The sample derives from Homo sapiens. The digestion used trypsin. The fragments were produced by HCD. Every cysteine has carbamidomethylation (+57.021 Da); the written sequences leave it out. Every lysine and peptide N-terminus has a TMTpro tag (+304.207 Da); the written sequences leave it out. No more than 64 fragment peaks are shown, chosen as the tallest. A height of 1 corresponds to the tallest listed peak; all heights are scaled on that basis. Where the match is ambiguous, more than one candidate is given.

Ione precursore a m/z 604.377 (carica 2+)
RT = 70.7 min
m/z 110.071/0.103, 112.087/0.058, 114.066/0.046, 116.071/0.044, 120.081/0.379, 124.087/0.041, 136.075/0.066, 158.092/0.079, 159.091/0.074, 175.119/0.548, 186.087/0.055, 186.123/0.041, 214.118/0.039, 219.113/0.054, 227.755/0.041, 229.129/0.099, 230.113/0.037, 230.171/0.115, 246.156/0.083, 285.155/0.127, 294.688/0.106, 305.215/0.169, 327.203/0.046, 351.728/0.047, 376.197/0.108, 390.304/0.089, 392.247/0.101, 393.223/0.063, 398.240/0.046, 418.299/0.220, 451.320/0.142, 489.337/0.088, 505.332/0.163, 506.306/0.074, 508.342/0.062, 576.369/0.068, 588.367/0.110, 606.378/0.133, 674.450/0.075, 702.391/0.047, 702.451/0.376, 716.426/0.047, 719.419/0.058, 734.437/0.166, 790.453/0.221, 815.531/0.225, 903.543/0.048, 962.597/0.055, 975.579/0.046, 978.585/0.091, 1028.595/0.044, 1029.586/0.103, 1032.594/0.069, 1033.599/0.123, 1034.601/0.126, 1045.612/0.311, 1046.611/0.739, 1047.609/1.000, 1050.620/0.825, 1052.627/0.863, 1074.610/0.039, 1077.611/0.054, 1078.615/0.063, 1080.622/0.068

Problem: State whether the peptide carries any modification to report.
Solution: No, none to report.

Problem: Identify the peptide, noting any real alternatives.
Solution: LANVLFAR
Est. probability: 99%
Lower-ranked matches: none

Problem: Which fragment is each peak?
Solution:
112.087 → imm(R-17)
120.081 → imm(F)
158.092 → y1-17
175.119 → y1
229.129 → y2-17
246.156 → y2
285.155 → int ANV
305.215 → intact tag
327.203 → int NVL
376.197 → y3-17
390.304 → a1
393.223 → y3
398.240 → int ANVL
418.299 → b1
489.337 → b2
506.306 → y4
674.450 → a4
702.391 → y6-17
702.451 → b4
719.419 → y6
790.453 → y7
815.531 → b5
962.597 → b6

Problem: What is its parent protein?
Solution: Dehydrogenase/reductase SDR family member 13 (DHRS13, Q6UX07), residues 202 to 209.